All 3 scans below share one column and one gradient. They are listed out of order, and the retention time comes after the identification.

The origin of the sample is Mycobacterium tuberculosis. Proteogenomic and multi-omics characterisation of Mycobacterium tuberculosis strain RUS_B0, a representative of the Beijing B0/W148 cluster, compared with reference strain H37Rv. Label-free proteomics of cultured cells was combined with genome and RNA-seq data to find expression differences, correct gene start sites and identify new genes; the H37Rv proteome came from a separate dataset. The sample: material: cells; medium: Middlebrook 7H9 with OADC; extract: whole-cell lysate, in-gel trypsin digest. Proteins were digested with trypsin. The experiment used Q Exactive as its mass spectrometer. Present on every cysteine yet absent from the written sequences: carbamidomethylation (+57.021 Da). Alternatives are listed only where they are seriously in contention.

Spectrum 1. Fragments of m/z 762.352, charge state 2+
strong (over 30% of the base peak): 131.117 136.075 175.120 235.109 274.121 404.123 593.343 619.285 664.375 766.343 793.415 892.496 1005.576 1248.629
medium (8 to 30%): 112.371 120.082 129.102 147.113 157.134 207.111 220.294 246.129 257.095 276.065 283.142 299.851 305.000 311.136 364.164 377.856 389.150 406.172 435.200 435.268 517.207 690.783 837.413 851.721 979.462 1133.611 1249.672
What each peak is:
147.113  y1 +K
364.164  y3 +CG
435.200  y4 +A
619.285  y6 +PS
979.462  y10
235.109  b2 +AY
129.102  y1-H2O
207.111  a2
120.082  immonium F
136.075  immonium Y
Potential peptides:
1) AYYFAAAFPSACGK (almost certain)
Probable co-eluting peptide: LCDQLVEAGTFIR/2 at m/z 761.39, with b2 274.121, b3 389.150, y3 435.268, b4 517.207, y6 664.375, y7 793.415, y9 1005.576
tR = 54.1 min

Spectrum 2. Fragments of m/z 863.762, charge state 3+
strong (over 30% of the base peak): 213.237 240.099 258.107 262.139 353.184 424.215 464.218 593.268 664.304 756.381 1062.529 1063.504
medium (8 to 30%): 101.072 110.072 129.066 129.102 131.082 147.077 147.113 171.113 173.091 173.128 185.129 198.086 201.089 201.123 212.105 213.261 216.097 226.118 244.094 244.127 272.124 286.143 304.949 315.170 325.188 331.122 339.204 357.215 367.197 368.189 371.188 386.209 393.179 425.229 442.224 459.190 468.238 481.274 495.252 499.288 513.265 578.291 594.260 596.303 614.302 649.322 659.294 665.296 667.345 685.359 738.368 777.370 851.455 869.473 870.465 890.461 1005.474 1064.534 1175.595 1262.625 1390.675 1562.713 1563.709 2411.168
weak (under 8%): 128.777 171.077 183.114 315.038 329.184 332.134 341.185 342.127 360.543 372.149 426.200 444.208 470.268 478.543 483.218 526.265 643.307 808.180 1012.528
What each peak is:
147.113  y1 +K
262.139  y2 +D
393.179  y3 +M
464.218  y4 +A
593.268  y5 +E
664.304  y6 +A
777.370  y7 +I
890.461  y8 +L
1005.474  y9 +D
1062.529  y10 +G
1175.595  y11 +I
1262.625  y12 +S
1390.675  y13 +Q
1562.713  y15 +GD
258.107  b2 +EQ
371.188  b3 +I
442.224  b4 +A
513.265  b5 +A
614.302  b6 +T
685.359  b7 +A
756.381  b8 +A
869.473  b9 +I
129.102  y1-H2O
244.127  y2-H2O
240.099  b2-H2O
353.184  b3-H2O
424.215  b4-H2O
495.252  b5-H2O
596.303  b6-H2O
667.345  b7-H2O
738.368  b8-H2O
851.455  b9-H2O
129.066  internal AG
171.113  internal IG
173.091  internal AT
173.128  internal IS-CO
185.129  internal IA
198.086  internal QS-H2O
201.123  internal IS
216.097  internal QS
244.094  internal DQ
272.124  internal AEA
331.122  internal DQS
372.149  internal AGDQ
444.208  internal DQSI
101.072  immonium Q
1563.709  y15 M+1
Potential peptides:
1) EQIAATAAISAGDQSIGDLIAEAMDK (almost certain)
tR = 75.4 min

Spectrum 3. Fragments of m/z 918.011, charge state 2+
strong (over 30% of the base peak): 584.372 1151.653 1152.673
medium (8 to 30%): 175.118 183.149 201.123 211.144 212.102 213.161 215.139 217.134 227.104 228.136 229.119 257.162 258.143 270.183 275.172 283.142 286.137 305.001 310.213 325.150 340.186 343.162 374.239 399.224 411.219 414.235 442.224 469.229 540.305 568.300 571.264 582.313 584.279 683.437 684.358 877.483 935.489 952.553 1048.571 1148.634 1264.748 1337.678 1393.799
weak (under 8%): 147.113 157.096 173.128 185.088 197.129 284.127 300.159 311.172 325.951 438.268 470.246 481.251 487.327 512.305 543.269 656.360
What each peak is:
147.113  y1 +K
275.172  y2 +Q
374.239  y3 +V
487.327  y4 +L
584.372  y5 +P
683.437  y6 +V
1151.653  y10
1264.748  y11 +L
1393.799  y12 +E
286.137  b3 +GDL
343.162  b4 +G
442.224  b5 +V
571.264  b6 +E
684.358  b7 +L
257.162  y2-H2O
325.150  b4-H2O
258.143  a3
414.235  a5
656.360  a7
270.183  internal LGV
310.213  internal VPL
340.186  internal ELP
399.224  internal LGVE
438.268  internal PLVQ
469.229  internal PLEE
568.300  internal PLEEV
Potential peptides:
1) GDLGVELPLEEVPLVQK (almost certain)
tR = 75.6 min